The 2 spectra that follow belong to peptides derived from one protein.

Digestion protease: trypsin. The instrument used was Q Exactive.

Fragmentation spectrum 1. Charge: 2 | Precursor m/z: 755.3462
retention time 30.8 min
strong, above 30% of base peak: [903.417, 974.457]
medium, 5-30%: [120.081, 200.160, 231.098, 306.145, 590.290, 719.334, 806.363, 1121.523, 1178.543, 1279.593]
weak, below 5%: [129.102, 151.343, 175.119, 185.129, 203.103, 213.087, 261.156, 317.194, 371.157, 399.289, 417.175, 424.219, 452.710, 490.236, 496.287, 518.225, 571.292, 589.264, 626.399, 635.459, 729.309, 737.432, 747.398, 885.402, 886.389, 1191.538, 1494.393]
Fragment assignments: {"903.417": "y9", "974.457": "y10", "1178.543": "y12", "1279.593": "y13", "231.098": "b2", "120.081": "imm F", "806.363": "y8", "1121.523": "y11", "590.290": "y6", "719.334": "y7", "306.145": "int(TGF)", "203.103": "a2", "175.119": "y1", "589.264": "b6-H2O", "371.157": "b4-H2O", "885.402": "y9-H2O", "317.194": "y3", "886.389": "y9-NH3", "518.225": "b5-H2O", "213.087": "b2-H2O"}
Match: TETGFAPSEGSEAAR, probability 99%

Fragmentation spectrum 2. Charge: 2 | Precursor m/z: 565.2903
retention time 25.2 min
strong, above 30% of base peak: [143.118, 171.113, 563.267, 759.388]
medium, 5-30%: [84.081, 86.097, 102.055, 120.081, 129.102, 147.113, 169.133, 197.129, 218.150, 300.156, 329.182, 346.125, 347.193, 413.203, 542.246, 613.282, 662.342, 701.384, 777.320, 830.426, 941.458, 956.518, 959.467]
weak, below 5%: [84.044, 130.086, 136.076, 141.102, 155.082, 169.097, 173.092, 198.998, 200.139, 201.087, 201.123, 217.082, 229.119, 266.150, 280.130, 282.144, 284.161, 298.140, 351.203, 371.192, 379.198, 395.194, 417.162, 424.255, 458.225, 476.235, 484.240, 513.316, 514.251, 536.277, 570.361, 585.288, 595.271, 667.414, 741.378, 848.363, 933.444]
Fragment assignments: {"759.388": "y7", "143.118": "a2", "171.113": "b2", "563.267": "y5", "959.467": "y9", "830.426": "y8", "300.156": "b3", "129.102": "y1-H2O", "84.081": "imm K-NH3", "542.246": "int(PVSEE)", "169.133": "int(PV-CO)", "613.282": "int(PVSEEA)", "102.055": "imm E", "662.342": "y6", "941.458": "y9-H2O", "197.129": "int(PV)", "346.125": "int(SEE)", "218.150": "y2", "413.203": "int(PVSE)", "329.182": "y3-H2O", "347.193": "y3", "147.113": "y1", "229.119": "int(VE)", "476.235": "y4", "201.123": "y2-NH3", "201.087": "int(EA)", "173.092": "int(EA-CO)", "284.161": "int(PVS)", "84.044": "imm E-H2O", "458.225": "y4-H2O", "741.378": "y7-H2O", "217.082": "int(SE)", "169.097": "int(AP)", "130.086": "y1-NH3", "298.140": "int(EAP)", "417.162": "int(SEEA)", "371.192": "b4", "280.130": "int(EAP-H2O)", "141.102": "int(AP-CO)", "282.144": "b3-H2O", "200.139": "y2-H2O", "266.150": "int(PVS-H2O)"}
Match: AVEAPVSEEAK, probability 99%

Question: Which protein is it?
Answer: Flagellar filament outer layer protein (flaA, A0A0B7GZY3, Treponema phagedenis).

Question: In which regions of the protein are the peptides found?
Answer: AVEAPVSEEAK (98-108), TETGFAPSEGSEAAR (334-348).

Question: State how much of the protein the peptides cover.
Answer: Sequence coverage: 26/360 residues, 7%.